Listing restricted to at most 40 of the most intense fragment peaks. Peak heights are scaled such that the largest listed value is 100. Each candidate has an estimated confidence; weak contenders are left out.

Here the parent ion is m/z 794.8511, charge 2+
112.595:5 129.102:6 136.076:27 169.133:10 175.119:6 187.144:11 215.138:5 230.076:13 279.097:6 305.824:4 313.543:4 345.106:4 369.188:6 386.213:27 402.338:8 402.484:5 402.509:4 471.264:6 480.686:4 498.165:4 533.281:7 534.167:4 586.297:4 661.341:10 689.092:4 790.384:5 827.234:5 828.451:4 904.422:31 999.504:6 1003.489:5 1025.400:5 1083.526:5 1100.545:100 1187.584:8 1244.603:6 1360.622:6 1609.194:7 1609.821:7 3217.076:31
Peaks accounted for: 175.12 y(1); 386.21 y(3); 533.28 y(4); 661.34 y(5); 790.38 y(6); 904.42 y(7); 1003.49 y(8); 1100.55 y(9); 1187.58 y(10); 1244.60 y(11); 230.08 b(2); 345.11 b(3); 369.19 y(3)-NH3; 1083.53 y(9)-NH3
Suggested sequence: NDDGSPVNEQFPNR
Probability correct: 99%
Competing matches: n/a
Chemical formula: C65H97N21O26
Monoisotopic mass: 1587.6914 Da
Precursor error: -2.3 ppm
Matched intensity: 55%
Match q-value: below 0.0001
Protein: Putative signal recognition particle 19 kD protein (G4VIQ2)
Species: Schistosoma mansoni
Residues whose order the peaks leave open: N1-D2, P12-N13

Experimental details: Derived from Schistosoma mansoni. The sample was digested using trypsin. These spectra were measured on Q Exactive HF.